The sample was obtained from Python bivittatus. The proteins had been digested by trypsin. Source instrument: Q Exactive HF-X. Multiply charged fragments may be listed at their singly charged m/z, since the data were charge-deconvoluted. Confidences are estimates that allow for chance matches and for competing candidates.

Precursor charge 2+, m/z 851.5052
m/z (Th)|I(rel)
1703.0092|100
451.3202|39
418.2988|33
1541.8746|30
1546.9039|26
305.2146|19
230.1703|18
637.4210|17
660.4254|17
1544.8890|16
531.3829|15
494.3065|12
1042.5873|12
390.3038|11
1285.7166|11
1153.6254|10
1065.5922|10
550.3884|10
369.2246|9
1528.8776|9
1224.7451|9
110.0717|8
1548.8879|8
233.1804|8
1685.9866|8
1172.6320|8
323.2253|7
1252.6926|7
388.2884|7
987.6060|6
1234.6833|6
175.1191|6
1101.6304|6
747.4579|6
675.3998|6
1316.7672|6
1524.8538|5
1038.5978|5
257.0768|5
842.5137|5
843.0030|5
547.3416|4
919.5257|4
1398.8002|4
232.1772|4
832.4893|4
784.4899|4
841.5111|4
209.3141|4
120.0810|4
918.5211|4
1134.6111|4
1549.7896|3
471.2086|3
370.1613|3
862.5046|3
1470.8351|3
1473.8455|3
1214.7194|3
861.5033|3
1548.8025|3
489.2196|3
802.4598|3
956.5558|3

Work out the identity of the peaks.
451.3202  y1 +K[+304.2071]
550.3884  y2 +V
637.4210  y3 +S
784.4899  y4 +F
841.5111  y5 +G
1042.5873  y7 +SN
418.2988  b1 +[+304.2071]-L
531.3829  b2 +L
660.4254  b3 +E
747.4579  b4 +S
861.5033  b5 +N
918.5211  b6 +G
1065.5922  b7 +F
1153.6254  y8-18
1134.6111  b8-18
390.3038  a1
120.0810  F immonium
305.2146  intact tag

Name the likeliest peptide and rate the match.
* [+304.2071]-LLESNGFSVK[+304.2071] (prob. 0.99)